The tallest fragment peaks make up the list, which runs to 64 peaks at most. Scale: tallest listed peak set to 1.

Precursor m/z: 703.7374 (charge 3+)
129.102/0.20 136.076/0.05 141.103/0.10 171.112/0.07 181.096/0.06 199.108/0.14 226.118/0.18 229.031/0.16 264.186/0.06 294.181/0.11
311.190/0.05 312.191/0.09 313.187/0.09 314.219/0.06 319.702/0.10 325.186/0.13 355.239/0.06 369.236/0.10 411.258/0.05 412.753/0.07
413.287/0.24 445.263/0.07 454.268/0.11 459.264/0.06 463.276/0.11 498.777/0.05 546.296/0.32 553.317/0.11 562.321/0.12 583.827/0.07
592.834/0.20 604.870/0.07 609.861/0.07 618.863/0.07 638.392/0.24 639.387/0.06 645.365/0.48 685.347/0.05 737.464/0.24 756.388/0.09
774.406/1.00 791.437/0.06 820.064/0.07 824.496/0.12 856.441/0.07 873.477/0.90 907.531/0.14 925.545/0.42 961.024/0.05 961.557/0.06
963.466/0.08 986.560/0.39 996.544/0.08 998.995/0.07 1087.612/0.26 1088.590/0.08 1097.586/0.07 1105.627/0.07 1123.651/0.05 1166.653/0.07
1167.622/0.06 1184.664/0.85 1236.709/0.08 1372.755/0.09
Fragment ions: 774.41 [y7], 873.48 [y8], 1184.66 [y11], 645.37 [y6], 925.55 [b8], 986.56 [y9], 546.30 [y5], 1087.61 [y10], 638.39 [b5], 737.46 [b6], 413.29 [b3], 592.83 [y11^2], 226.12 [int(PQ)], 199.11 [int(TP)], 907.53 [b8-H2O], 325.19 [int(VPQ)], 562.32 [b10^2], 824.50 [b7], 553.32 [b10-H2O^2], 454.27 [b8-H2O^2], 294.18 [int(PTL-H2O)], 463.28 [b8^2], 319.70 [b5^2], 369.24 [b6^2], 756.39 [y7-H2O], 312.19 [int(PTL)], 1372.76 [y13], 1236.71 [b11], 609.86 [b11-H2O^2], 583.83 [y11-H2O^2], 618.86 [b11^2], 1105.63 [b10-H2O], 856.44 [y8-NH3], 412.75 [b7^2], 171.11 [y2-H2O], 1166.65 [y11-H2O], 459.26 [y4], 181.10 [int(TP-H2O)], 314.22 [b2], 791.44 [y15-H2O^2], 1167.62 [y11-NH3], 1123.65 [b10], 311.19 [b5-NH3^2], 411.26 [int(PTLV)]
Possible identities:
1. KK[+57.0215]VPQVSTPTLVEVSRNLG - 45%
2. [+57.0215]-KKVPQVSTPTLVEVSRNLG - 25%

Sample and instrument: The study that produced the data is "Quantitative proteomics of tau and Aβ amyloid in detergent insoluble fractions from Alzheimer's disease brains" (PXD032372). Sample: Homo sapiens. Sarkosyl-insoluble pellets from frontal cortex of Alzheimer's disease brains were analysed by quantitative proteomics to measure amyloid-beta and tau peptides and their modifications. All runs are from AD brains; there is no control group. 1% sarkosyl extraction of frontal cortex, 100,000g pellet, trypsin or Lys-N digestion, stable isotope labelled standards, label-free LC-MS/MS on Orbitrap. The sample: material: frontal cortex; clinical group: Alzheimer's disease. For digestion, Lys-N was used. Instrument: Orbitrap Eclipse (fragmentation by HCD).